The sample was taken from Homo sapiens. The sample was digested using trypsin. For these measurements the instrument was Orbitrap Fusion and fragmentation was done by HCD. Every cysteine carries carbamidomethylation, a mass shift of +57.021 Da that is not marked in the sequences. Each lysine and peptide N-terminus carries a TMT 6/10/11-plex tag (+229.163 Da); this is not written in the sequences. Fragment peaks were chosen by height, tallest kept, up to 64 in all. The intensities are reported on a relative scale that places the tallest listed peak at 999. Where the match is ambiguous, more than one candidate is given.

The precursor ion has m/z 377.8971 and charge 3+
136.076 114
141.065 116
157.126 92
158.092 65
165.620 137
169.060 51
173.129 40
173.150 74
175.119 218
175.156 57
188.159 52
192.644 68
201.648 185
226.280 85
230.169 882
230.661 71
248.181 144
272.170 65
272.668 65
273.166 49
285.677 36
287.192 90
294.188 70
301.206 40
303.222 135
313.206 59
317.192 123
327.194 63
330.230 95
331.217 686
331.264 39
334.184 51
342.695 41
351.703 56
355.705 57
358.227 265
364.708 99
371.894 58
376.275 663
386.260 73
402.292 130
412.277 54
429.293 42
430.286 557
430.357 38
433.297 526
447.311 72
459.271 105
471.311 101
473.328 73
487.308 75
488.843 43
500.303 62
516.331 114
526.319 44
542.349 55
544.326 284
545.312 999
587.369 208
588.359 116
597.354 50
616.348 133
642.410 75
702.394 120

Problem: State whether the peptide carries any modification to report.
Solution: Yes - dehydration on T5.

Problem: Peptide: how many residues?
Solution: The peptide has 7 residues.

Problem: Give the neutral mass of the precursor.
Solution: The expression (m/z − 1.00728) × 3 evaluates to 1130.669 Da.

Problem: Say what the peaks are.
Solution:
mz,ion
141.065,int(T[Dehydrated]G)
230.169,tag ion
285.677,y4-NH3++
294.188,y4++
303.222,a1
331.217,b1
342.695,y5-H2O++
351.703,y5++
371.894,parent-H2O+++
376.275,y1
402.292,a2
412.277,b2-H2O
430.286,b2
433.297,y2
516.331,y3
545.312,b3
587.369,y4
616.348,b4
702.394,y5

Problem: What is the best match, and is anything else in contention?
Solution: TVDAT[Dehydrated]GK
Probability correct: 90%

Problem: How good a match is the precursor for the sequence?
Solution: The calculated m/z comes out at 377.8973, for an error of -0.6 ppm.